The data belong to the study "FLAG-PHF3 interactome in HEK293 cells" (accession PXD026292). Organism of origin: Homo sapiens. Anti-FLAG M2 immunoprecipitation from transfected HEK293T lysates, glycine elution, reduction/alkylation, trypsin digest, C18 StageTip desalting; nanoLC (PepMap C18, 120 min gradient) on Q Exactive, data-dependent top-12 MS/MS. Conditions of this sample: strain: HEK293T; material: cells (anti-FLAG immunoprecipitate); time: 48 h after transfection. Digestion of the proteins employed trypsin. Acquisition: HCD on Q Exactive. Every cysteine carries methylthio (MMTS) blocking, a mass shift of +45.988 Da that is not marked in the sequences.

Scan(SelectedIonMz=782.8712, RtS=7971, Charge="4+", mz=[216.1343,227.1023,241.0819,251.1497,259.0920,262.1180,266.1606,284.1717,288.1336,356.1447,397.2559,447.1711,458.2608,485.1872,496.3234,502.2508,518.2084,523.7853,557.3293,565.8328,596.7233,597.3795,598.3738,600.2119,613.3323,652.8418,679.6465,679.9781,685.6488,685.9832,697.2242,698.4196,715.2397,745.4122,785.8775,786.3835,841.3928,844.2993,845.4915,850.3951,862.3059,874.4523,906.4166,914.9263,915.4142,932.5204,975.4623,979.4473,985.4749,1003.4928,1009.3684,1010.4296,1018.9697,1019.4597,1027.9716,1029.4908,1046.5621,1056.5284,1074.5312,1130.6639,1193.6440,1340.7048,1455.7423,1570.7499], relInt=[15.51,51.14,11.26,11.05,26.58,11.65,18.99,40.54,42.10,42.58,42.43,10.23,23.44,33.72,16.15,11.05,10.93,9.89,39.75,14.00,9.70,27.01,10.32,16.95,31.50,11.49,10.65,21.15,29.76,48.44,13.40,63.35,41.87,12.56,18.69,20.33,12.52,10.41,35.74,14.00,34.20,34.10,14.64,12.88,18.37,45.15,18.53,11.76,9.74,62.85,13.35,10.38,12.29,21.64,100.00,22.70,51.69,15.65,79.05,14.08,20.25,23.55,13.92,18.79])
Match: SKIEVSTEEAPEEEN[Deamidated]DFFNSFTTVLHK
Certainty: 0.98
Mods: deamidation on N15; Elemental formula: C138H206N32O51; Theoretical neutral mass: 3127.4510 Da; Mass error: +1.5 ppm; Intensity explained: 77%; Bond coverage: 19 of 26; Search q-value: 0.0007; From protein: PHD finger protein 3 (PHF3, Q92576); Order not fixed by the main ion series: S1-K2, I3-E4, S6-T7, N15-D16, H26-K27
Peak labels:
* 216.1343 = b2
* 227.1023 = PE internal
* 241.0819 = EE-H2O internal
* 251.1497 = LH internal
* 259.0920 = EE internal
* 262.1180 = FN internal
* 266.1606 = y2-H2O
* 284.1717 = y2
* 356.1447 = PEE internal
* 397.2559 = y3
* 447.1711 = STEE internal
* 458.2608 = b4
* 485.1872 = PEEE internal
* 496.3234 = y4
* 502.2508 = b9^2
* 523.7853 = y9^2
* 557.3293 = b5
* 600.2119 = PEEEN[Deamidated] internal
* 685.6488 = y17^3
* 685.9832 = y17^3 isotope
* 698.4196 = y6
* 715.2397 = PEEEN[Deamidated]D internal
* 745.4122 = b7
* 785.8775 = y13^2
* 786.3835 = y13^2 isotope
* 841.3928 = y14-H2O^2
* 845.4915 = y7
* 850.3951 = y14^2
* 874.4523 = b8
* 906.4166 = y15-NH3^2
* 914.9263 = y15^2
* 932.5204 = y8
* 979.4473 = y16^2
* 985.4749 = b9-H2O
* 1003.4928 = b9
* 1018.9697 = y17-H2O^2
* 1019.4597 = y17-NH3^2
* 1027.9716 = y17^2
* 1046.5621 = y9
* 1056.5284 = b10-H2O
* 1074.5312 = b10
* 1340.7048 = y11
* 1570.7499 = y13